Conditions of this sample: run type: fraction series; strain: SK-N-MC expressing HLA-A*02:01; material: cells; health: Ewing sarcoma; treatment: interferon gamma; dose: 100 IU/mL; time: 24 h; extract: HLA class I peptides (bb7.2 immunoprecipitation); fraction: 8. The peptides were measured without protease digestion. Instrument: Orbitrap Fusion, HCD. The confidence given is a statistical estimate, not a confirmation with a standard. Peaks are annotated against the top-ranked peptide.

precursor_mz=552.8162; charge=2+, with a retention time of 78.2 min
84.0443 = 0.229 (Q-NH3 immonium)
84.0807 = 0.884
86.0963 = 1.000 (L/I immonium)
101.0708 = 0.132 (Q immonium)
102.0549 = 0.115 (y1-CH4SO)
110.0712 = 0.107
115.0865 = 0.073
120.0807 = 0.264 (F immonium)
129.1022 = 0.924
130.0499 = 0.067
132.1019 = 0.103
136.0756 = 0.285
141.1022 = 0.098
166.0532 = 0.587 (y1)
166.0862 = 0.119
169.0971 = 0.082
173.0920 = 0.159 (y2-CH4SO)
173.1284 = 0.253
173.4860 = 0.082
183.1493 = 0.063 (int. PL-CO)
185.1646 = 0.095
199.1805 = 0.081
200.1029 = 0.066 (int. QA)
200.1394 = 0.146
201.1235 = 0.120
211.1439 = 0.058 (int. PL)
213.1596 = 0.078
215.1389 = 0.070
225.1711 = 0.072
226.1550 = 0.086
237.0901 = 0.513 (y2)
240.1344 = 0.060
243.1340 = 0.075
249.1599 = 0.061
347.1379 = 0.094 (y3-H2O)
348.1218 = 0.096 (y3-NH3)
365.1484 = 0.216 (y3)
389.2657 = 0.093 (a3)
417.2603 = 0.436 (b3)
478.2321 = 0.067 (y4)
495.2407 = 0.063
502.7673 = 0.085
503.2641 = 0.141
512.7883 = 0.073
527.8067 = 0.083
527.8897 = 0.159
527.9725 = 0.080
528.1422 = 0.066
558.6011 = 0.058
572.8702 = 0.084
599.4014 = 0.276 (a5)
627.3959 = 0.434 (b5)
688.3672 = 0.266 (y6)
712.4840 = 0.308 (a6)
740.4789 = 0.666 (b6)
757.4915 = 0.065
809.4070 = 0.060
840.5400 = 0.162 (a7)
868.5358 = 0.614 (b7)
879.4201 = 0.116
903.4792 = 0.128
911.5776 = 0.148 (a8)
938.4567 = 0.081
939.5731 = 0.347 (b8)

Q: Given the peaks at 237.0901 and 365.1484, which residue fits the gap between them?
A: The step is 128.0583; glutamine (Q) has residue mass 128.0586 and matches it.

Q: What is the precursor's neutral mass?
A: The neutral mass is 1103.618 Da, from (m/z − 1.00728) × 2.

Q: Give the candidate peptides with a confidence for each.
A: RLFPLIQAM(ox) 99%

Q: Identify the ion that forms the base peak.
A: m/z 86.0963 is due to L/I immonium, that is, the immonium ion of leucine or isoleucine.

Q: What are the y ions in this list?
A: y1, y2, y3, y4 and y6.